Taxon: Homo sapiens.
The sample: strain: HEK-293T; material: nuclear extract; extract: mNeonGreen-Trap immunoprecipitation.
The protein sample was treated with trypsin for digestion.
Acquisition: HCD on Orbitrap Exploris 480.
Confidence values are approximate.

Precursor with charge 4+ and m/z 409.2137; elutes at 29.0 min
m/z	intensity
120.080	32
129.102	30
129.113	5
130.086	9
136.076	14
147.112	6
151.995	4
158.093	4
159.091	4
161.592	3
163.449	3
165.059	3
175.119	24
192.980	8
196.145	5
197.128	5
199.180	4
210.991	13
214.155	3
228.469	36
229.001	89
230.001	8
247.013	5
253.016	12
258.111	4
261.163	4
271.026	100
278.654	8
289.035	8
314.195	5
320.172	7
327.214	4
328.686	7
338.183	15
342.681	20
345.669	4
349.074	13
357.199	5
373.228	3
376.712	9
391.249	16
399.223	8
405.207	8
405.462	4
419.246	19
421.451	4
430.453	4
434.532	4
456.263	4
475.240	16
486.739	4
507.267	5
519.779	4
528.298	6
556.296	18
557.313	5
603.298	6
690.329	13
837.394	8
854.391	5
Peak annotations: 175.119 = y1, 338.183 = y2, 475.240 = y3, 603.298 = y4, 690.329 = y5, 345.669 = y5^2, 837.394 = y6, 320.172 = b2, 419.246 = b3, 556.296 = b4, 278.654 = b4^2, 342.681 = b5^2, 399.223 = b6^2, 158.093 = y1-NH3, 507.267 = b8-H2O^2, 129.113 = a1, 391.249 = a3, 120.080 = immonium F, 136.076 = immonium Y
Peptide: RYVHQLFSQHYR
Certainty: very high, 99%
Other candidates: none in contention
Mods: none | Calculated mass: 1632.8273 Da | Precursor error: -1.0 ppm | Intensity explained: 34% | Bonds covered: 10 of 11 | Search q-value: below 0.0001 | From protein: Ras-related protein Rab-32 (RAB32, Q13637) | Protein positions: 44-55 | Protein's organism: Homo sapiens | Residues whose order the peaks leave open: R1-Y2